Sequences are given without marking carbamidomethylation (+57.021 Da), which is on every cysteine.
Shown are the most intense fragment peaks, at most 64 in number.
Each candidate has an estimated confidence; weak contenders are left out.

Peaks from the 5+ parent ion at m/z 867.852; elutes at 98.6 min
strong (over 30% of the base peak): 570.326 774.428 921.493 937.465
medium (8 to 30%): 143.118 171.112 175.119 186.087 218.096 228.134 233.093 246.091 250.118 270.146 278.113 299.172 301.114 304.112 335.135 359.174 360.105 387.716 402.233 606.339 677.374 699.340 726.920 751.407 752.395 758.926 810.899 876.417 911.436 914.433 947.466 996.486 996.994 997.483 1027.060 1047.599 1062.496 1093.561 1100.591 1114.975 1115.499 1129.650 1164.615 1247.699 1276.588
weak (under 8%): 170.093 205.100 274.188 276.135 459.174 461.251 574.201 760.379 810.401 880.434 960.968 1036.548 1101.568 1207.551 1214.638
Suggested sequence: GLQVALEEFHKHPPVLWAFQVTSVDNAADTLFPAGQFVR 0.90
PTMs: none | Calculated mass: 4334.2277 Da | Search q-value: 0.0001 | Precursor neutral mass: 4334.224 Da
Peak labels:
| m/z | ion |
|---|---|
| 175.119 | y1 |
| 274.188 | y2 |
| 606.339 | y5 |
| 677.374 | y6 |
| 774.428 | y7 |
| 387.716 | y7(2+) |
| 921.493 | y8 |
| 461.251 | y8(2+) |
| 171.112 | b2 |
| 299.172 | b3 |
| 1027.060 | b18(2+) |
| 1100.591 | b19(2+) |
| 1164.615 | b20(2+) |
| 143.118 | a2 |
| 301.114 | internal DNA |

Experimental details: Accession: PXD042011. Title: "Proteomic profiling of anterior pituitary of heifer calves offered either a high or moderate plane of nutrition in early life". Species sampled: Bos taurus. The sample: material: anterior pituitary; time: 21 weeks of age. Peptides were produced with trypsin as the protease. Data were collected with HCD fragmentation on Q Exactive HF.